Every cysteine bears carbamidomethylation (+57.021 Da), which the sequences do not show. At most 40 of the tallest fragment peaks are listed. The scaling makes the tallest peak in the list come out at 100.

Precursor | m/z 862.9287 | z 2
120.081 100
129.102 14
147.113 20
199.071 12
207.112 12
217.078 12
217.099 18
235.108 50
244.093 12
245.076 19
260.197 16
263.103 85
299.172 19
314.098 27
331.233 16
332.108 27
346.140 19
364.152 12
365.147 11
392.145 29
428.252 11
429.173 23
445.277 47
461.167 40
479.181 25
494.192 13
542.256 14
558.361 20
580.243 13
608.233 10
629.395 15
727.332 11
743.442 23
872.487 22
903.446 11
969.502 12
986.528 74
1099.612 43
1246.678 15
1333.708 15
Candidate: FDESFINENAINAIK
Chance of being right: 0.99
Elemental formula: C77H117N19O26
Monoisotopic mass: 1723.8417 Da
Share of listed intensity explained: 85%
Bond coverage: 13 of 14
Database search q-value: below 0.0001
Identified fragments: imm F 120.081, b2 263.103, y9 986.528, a2 235.108, y4 445.277, y10 1099.612, b4-H2O 461.167, b3 392.145, internal-DES-H2O 314.098, internal-DES 332.108, b4 479.181, y7 743.442, internal-NENA 429.173, y8 872.487, y5 558.361, y1 147.113, internal-DE 245.076, internal-NAI 299.172, y3 331.233, y2 260.197, y12 1333.708, y6 629.395, y11 1246.678, y1-H2O 129.102, y9-NH3 969.502, a3 364.152, internal-NE 244.093, y4-NH3 428.252, b5-H2O 608.233

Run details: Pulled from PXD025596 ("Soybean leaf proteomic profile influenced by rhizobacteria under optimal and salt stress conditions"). The specimen is from Glycine max. Conditions of this sample: material: leaf; setting: growth chamber, vermiculite; time: 28 days after planting. Proteolytic enzyme: trypsin. MS/MS acquired on Q Exactive HF.